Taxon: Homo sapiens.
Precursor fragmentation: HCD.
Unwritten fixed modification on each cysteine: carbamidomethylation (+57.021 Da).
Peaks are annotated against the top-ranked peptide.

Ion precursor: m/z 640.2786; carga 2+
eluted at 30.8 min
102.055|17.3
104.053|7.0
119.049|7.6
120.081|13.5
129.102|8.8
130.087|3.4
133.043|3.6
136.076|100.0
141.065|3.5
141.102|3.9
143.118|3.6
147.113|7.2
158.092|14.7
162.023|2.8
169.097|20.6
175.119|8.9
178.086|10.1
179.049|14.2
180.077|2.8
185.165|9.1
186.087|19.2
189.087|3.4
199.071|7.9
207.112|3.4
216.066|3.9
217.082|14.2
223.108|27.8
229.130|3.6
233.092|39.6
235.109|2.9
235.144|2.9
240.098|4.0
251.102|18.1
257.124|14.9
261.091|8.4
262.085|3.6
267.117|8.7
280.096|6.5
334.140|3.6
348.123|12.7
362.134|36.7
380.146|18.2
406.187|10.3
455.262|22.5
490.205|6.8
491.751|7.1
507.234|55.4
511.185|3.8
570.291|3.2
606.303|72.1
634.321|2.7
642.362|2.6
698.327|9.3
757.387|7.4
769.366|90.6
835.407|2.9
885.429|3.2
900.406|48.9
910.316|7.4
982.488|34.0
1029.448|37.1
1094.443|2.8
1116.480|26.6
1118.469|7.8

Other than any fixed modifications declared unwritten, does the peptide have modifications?
Modifications to report: none.

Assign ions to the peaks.
y1 +R 175.119, y3 +CA 406.187, y4 +T 507.234, y5 +V 606.303, y6 +Y 769.366, y7 +M 900.406, y8 +E 1029.448, y9 +S 1116.480, b2 +YS 251.102, b3 +E 380.146, b4 +M 511.185, y1-NH3 158.092, y2-NH3 229.130, y4-NH3 490.205, b2-H2O 233.092, b3-H2O 362.134, a2 223.108, internal SE-CO 189.087, internal SE-H2O 199.071, internal SE 217.082, internal EM 261.091, internal TC 262.085, internal SEM 348.123, E immonium 102.055, M immonium 104.053, C(cam) immonium 133.043, Y immonium 136.076

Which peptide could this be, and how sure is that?
- YSEMYVTCAR | almost certain